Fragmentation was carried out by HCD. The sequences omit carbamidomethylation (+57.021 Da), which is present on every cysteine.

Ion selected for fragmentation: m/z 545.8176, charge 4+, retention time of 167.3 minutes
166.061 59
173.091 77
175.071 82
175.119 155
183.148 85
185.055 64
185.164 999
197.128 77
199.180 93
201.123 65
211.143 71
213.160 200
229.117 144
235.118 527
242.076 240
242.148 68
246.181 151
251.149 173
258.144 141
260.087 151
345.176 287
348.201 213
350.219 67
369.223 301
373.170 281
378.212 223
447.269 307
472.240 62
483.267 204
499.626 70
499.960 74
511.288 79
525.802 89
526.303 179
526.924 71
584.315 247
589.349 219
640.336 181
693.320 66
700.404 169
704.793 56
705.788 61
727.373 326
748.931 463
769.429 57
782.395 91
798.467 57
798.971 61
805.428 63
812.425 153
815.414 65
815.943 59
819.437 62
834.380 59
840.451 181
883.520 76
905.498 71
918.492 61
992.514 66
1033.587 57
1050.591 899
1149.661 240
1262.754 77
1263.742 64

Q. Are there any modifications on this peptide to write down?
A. No, nothing to report.

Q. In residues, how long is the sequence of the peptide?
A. Length: 20 residues.

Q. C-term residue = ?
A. K (lysine).

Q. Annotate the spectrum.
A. y2+ (246.181), y5+ (640.336), y6+ (727.373), y7+ (840.451), y9+ (1050.591), y9++ (525.802), y10+ (1149.661), y11+ (1262.754), y12++ (700.404), y13++ (748.931), y13+++ (499.626), y14++ (798.467), y16++ (883.520), y16+++ (589.349), b2+ (213.160), b5+ (472.240), a2+ (185.164), int PL-CO (183.148), int VP (197.128), int LS (201.123), int PL (211.143), int ID (229.117), int PH (235.118), int DSG-H2O (242.076), int HL (251.149), int SGI (258.144), int DSG (260.087), int PHL (348.201), int HLV (350.219), int IDSG (373.170), int IVPH (447.269), y13+++ iso1 (499.960), y14++ iso1 (798.971)

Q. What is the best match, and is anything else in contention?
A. VIDSGIVPHLVPLLSHQEVK
Estimated confidence: near certain